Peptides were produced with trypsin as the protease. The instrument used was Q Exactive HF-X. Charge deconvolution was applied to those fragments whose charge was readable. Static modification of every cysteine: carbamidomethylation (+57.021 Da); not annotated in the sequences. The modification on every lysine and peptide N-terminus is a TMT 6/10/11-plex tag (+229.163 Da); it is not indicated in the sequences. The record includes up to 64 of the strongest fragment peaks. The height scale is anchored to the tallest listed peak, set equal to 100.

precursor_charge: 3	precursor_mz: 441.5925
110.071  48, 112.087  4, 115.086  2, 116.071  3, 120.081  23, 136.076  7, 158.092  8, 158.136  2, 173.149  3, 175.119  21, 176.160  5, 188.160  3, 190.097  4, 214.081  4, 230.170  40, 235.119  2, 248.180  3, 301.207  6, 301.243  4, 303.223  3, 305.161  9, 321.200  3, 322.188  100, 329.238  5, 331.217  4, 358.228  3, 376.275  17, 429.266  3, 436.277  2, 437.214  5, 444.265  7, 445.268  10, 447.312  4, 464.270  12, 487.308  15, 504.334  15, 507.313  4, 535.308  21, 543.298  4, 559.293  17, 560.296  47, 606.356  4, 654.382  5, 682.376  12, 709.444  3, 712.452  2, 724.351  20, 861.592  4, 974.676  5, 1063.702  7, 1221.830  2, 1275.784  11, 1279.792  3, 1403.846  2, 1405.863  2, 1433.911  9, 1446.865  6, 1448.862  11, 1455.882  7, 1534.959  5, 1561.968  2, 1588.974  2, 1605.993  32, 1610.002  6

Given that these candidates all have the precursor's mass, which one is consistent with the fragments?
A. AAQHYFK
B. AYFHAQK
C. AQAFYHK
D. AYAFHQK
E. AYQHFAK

Option D, AYAFHQK. The b and y ions that match come to 2 for A, 4 for B, 3 for C, 7 for D and 4 for E.

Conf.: 99%
Annotated peaks:
| m/z | ion |
|---|---|
| 110.071 | H immonium |
| 230.170 | intact tag |
| 120.081 | F immonium |
| 535.308 | b3 |
| 376.275 | y1 |
| 487.308 | y2-NH3 |
| 504.334 | y2 |
| 464.270 | b2 |
| 682.376 | b4 |
| 136.076 | Y immonium |
| 301.207 | b1 |
| 654.382 | a4 |
| 507.313 | a3 |
| 321.200 | y3^2 |
| 436.277 | a2 |